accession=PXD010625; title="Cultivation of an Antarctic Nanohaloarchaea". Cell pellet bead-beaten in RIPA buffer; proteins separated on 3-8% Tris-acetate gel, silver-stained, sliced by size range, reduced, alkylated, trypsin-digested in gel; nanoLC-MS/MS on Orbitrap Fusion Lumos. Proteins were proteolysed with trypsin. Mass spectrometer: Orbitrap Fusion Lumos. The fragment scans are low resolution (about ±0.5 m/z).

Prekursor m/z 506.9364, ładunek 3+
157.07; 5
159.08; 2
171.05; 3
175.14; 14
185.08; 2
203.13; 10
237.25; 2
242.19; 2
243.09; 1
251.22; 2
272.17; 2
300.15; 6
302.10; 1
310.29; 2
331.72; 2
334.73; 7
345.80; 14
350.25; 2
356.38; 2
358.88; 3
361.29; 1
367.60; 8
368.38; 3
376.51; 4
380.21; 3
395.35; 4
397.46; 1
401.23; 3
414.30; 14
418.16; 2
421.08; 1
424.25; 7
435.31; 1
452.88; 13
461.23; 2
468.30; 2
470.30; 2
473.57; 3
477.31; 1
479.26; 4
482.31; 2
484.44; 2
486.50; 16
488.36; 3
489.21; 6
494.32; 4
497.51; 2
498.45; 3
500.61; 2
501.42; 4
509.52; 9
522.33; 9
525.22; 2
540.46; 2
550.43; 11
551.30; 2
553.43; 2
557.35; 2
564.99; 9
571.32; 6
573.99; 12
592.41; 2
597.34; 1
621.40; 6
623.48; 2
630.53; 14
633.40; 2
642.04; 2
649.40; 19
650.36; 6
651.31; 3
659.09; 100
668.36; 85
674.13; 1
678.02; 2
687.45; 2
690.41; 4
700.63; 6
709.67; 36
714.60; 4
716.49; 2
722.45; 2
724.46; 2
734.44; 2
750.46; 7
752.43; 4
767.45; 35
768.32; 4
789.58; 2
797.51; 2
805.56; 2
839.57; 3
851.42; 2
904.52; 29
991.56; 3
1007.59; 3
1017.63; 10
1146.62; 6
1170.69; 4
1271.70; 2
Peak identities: 424.25 [y_4] | 571.32 [y_5] | 668.36 [y_6] | 334.73 [y_6^2] | 767.45 [y_7] | 904.52 [y_8] | 452.88 [y_8^2] | 1017.63 [y_9] | 509.52 [y_9^2] | 1146.62 [y_10] | 573.99 [y_10^2] | 630.53 [y_11^2] | 659.09 [y_12^2] | 709.67 [y_13^2] | 203.13 [b_2] | 752.43 [b_7] | 350.25 [y_3-NH3] | 750.46 [y_7-NH3] | 564.99 [y_10-H2O^2] | 185.08 [b_2-H2O] | 242.19 [b_3-H2O] | 175.14 [a_2] | 768.32 [y_7 isotope]
Peptide: TTGLELHVPFGGYK [0.99]
Modified residues: none | Molecular formula: C71H107N17O20 | Calculated mass: 1517.7878 Da | Precursor mass error: -0.3 ppm | Intensity explained: 61% | Cleavages seen: 10 of 13 | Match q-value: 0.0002 | Observed mass: 1517.787 Da